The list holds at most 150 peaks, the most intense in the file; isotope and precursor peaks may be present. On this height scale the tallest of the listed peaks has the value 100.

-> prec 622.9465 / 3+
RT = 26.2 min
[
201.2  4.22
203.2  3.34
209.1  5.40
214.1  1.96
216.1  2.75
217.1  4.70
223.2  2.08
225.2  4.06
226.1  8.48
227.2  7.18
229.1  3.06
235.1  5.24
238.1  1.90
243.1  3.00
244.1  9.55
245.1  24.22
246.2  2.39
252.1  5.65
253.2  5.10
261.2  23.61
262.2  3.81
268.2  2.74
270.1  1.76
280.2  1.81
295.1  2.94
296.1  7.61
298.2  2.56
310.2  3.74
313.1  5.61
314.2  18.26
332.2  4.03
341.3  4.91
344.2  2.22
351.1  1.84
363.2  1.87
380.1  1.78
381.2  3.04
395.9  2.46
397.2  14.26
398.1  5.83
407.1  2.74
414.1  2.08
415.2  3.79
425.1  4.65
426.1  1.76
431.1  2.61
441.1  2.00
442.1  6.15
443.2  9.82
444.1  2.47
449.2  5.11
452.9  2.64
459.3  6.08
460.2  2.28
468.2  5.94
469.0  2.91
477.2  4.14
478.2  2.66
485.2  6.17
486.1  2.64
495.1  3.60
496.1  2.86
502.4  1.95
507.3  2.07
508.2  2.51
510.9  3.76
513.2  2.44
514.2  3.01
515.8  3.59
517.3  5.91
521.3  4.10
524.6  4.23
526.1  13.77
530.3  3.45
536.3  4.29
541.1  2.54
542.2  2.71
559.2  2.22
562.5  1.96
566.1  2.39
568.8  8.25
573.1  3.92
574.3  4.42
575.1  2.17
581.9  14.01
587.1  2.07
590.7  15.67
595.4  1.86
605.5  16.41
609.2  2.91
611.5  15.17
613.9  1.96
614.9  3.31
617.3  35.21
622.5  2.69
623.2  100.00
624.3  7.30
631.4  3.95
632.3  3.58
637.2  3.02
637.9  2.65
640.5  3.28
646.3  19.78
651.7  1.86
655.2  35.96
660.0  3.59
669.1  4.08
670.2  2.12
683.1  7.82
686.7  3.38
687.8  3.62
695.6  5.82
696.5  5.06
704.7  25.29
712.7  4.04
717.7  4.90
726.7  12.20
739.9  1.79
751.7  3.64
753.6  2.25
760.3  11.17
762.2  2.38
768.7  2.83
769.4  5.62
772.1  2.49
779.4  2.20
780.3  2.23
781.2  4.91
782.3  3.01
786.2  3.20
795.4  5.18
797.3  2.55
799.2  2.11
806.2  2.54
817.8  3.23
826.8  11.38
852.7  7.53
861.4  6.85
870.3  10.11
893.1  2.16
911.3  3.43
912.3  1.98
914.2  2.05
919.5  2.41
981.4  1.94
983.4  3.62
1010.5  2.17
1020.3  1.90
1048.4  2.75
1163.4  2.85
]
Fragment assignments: y2 +NK (261.2), y4 +SH (485.2), y6 +FF (779.4), y8++ +DR (526.1), y9++ +E (590.7), y10++ +E (655.2), y11++ +V (704.7), y13++ +DE (826.8), b2 +QS (216.1), b5 +DEV (559.2), y2-NH3 (244.1), b3-H2O (313.1), b4-H2O (442.1), b4-NH3 (443.2), b5-NH3 (542.2), y10-NH3++ or y10-H2O++ (646.3), b12-H2O++ or b12-NH3++ (726.7), y12-NH3++ or y12-H2O++ (760.3), prec-H2O+++ (617.3), b4-NH3 M+1 (444.1), y4 M+1 (486.1)
Interpretation: QSDEVEEDRFFSHNK
Probability: 99%
Competing matches: none in contention
Modified residues: none
Chemical formula: C79H115N23O30
Calculated monoisotopic mass: 1865.8180 Da
Precursor error: -0.2 ppm
Explained intensity: 29%
Cleavages seen: 8 of 14
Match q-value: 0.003
From protein: Alkaline phosphatase D (phoD, P42251)

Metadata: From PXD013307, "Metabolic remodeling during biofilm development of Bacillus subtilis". Organism of origin: Bacillus subtilis subsp. subtilis NCIB 3610 = ATCC 6051 = DSM 10. Time-resolved study of metabolic remodeling during pellicle biofilm development in Bacillus subtilis, combining metabolomics, transcriptomics and proteomics. Biofilm cells were sampled at time points from 8 to 32 hours of growth; these runs are proteomic analyses of late biofilm time points. Conditions of this sample: strain: NCIB 3610; material: pellicle biofilm cells; time: 28 h. Cleaved with trypsin. Fragment ions were generated by HCD. Fragment masses are of low resolution, good to about 0.5 m/z.